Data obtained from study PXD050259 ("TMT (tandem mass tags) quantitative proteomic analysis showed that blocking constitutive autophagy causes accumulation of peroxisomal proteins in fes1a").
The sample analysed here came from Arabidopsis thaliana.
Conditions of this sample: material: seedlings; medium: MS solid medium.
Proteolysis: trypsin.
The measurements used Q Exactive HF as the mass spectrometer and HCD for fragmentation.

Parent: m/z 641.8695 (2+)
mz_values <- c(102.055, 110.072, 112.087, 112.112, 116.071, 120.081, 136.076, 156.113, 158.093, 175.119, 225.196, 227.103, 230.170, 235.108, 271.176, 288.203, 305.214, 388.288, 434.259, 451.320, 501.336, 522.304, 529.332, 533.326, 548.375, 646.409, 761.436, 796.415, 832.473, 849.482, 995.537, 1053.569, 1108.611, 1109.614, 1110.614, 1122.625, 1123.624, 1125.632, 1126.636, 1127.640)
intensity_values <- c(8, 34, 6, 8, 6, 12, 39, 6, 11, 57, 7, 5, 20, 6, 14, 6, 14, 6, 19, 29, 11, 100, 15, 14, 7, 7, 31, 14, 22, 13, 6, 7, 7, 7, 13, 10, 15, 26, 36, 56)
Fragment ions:
102.055 → imm E
112.087 → imm R-NH3
136.076 → imm Y
158.093 → y1-NH3
175.119 → y1
235.108 → internal AY
271.176 → y2-NH3
288.203 → y2
305.214 → cleaved tag
434.259 → b1
522.304 → y4
533.326 → b2
646.409 → b3
761.436 → b4
832.473 → b5
849.482 → y7
995.537 → b6
1108.611 → b7
1109.614 → b7+i
ID: [TMTpro]-EVLDAYLR
Probability: 99%
Error: -0.7 ppm | Explained intensity: 53% | Source protein: Geranylgeranyl diphosphate reductase, chloroplastic (CHLP, Q9CA67) | Location: 148-155 | Precursor neutral mass: 1281.724 Da | Order not fixed by the main ion series: none